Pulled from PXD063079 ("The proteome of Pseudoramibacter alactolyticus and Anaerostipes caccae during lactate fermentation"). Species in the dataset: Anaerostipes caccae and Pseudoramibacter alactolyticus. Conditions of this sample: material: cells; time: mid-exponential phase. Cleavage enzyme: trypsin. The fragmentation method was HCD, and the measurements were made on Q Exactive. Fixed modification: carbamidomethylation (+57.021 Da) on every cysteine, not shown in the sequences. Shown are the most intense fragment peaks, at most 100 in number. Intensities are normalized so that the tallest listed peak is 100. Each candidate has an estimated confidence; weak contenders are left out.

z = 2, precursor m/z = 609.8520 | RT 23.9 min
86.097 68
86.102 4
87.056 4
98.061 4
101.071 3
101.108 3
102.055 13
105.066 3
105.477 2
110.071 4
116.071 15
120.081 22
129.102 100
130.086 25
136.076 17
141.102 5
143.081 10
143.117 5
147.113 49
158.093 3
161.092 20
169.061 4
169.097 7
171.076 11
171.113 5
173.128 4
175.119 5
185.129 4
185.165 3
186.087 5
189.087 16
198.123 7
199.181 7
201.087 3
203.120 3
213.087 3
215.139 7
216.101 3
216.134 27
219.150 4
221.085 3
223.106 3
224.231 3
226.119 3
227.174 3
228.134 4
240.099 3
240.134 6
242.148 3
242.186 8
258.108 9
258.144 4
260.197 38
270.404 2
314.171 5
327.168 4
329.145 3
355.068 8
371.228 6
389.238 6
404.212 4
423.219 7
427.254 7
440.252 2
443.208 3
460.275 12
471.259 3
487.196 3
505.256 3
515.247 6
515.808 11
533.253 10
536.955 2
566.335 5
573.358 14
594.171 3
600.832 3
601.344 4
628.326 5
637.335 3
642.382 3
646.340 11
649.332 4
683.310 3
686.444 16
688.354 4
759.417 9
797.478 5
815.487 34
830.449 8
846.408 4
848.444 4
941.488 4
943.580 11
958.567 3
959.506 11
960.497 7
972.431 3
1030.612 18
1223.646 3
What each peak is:
147.113,y1 +K
260.197,y2 +L
389.238,y3 +E
460.275,y4 +A
573.358,y5 +L
686.444,y6 +I
815.487,y7 +E
943.580,y8 +K
1030.612,y9 +S
515.808,y9^2
566.335,y10^2 +T
189.087,b2 +ST
404.212,b4 +SK
533.253,b5 +E
646.340,b6 +I
759.417,b7 +L
830.449,b8 +A
959.506,b9 +E
129.102,y1-H2O
130.086,y1-NH3
242.186,y2-H2O
371.228,y3-H2O
797.478,y7-H2O
171.076,b2-H2O
258.108,b3-H2O
515.247,b5-H2O
628.326,b6-H2O
941.488,b9-H2O
161.092,a2
601.344,precursor-NH3^2
185.129,LA internal
198.123,SK-H2O internal
199.181,IL-CO internal
201.087,AE internal
216.134,SK internal
227.174,IL internal
240.134,KE-H2O internal
258.144,KE internal
314.171,LAE internal
427.254,EILA internal
86.097,immonium L/I
101.108,immonium K
102.055,immonium E
Peptide: STSKEILAELK, 0.99
Modified residues: none
Molecular formula: C53H95N13O19
Theoretical neutral mass: 1217.6867 Da
Share of listed intensity explained: 71%
Bonds covered: 10 of 10
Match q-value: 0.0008
Organism: Pseudoramibacter alactolyticus
Neutral mass: 1217.689 Da
Order not fixed by the main ion series: none